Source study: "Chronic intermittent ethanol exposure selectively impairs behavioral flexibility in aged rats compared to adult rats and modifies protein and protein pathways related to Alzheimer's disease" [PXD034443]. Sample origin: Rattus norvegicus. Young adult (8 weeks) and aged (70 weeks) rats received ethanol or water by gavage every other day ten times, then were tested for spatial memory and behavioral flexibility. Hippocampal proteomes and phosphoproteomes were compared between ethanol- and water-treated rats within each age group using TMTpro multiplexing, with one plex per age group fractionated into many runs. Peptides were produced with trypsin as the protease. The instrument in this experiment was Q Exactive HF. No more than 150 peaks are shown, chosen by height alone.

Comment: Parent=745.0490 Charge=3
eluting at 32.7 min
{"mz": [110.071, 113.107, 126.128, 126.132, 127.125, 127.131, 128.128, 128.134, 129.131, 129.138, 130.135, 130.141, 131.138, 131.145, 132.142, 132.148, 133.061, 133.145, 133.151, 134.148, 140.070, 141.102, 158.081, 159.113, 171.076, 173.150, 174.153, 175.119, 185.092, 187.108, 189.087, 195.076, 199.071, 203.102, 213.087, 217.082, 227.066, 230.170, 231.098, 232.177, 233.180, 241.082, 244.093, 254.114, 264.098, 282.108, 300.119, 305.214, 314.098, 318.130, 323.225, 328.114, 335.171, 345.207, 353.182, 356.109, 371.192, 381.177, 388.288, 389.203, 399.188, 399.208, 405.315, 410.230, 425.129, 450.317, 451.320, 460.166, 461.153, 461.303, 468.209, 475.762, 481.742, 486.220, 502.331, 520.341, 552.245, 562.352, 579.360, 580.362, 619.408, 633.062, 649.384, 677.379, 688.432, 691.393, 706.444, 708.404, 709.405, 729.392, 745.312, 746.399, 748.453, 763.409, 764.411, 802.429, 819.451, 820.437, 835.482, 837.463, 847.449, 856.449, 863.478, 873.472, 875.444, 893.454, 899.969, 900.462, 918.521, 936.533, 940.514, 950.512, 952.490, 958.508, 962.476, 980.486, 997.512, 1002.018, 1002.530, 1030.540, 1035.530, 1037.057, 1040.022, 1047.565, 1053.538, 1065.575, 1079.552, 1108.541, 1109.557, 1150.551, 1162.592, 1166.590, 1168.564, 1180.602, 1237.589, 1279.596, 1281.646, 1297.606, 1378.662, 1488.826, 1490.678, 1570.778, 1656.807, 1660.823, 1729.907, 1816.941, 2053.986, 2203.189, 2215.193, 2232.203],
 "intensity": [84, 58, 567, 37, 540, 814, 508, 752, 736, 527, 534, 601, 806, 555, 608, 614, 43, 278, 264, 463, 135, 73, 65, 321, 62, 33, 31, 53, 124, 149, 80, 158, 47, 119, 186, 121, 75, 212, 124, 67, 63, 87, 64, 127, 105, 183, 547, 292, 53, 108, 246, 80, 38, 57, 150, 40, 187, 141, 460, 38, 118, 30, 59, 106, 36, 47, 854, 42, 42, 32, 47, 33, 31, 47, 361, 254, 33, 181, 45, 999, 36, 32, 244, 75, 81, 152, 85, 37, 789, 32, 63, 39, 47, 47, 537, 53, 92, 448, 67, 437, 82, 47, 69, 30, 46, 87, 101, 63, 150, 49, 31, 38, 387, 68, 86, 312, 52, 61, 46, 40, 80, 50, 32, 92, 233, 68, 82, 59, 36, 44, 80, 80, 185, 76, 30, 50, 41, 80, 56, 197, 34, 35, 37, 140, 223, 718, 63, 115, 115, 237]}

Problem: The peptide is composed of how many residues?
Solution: The peptide is 14 residues long.

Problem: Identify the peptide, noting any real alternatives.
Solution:
1) ETSVSK[TMTpro]EDTDQEEK[TMTpro], secure, 99%

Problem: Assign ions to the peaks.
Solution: y1 at 451.320; y2 at 580.362; y3 at 709.405; y4 at 837.463; y5 at 952.490; y6 at 1053.538; y7 at 1168.564; y8 at 1297.606; y9 at 1729.907; y10 at 1816.941; y11 2+ at 958.508; y12 2+ at 1002.018; b2 at 231.098; b3 at 318.130; b6 at 936.533; b7 at 1065.575; b8 at 1180.602; b9 at 1281.646; y2-H2O at 562.352; y3-H2O at 691.393; y4-H2O at 819.451; y4-NH3 at 820.437; y4-H2O 2+ at 410.230; y6-H2O at 1035.530; y7-H2O at 1150.551; y8-H2O at 1279.596; y9-H2O 2+ at 856.449; y10-H2O 2+ at 899.969; b2-H2O at 213.087; b3-H2O at 300.119; b4-H2O at 399.188; b5-H2O at 486.220; b6-H2O at 918.521; b7-H2O at 1047.565; b8-H2O at 1162.592; b10-H2O at 1378.662; a2 at 203.102; SV-CO internal at 159.113; TS-H2O internal at 171.076; SV internal at 187.108; TS internal at 189.087; DT-H2O internal at 199.071; DT internal at 217.082; DQ internal at 244.093; DTDQ internal at 460.166; EDTD internal at 461.153; SK[TMTpro]-H2O internal at 502.331; SK[TMTpro] internal at 520.341; VSK[TMTpro] internal at 619.408; SK[TMTpro]E internal at 649.384; K[TMTpro]ED internal at 677.379; SVSK[TMTpro] internal at 706.444; VSK[TMTpro]E internal at 748.453; SK[TMTpro]ED internal at 764.411; whole tag at 305.214; reporter at 126.128; reporter at 126.132; reporter at 127.125; reporter at 127.131; reporter at 128.128; reporter at 128.134; reporter at 129.131; reporter at 129.138; reporter at 130.135; reporter at 130.141; reporter at 131.138; reporter at 131.145; reporter at 132.142; reporter at 132.148; reporter at 133.145; reporter at 133.151; reporter at 134.148

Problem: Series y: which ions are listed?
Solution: y1, y2, y3, y4, y5, y6, y7, y8, y9, y10, y11 and y12.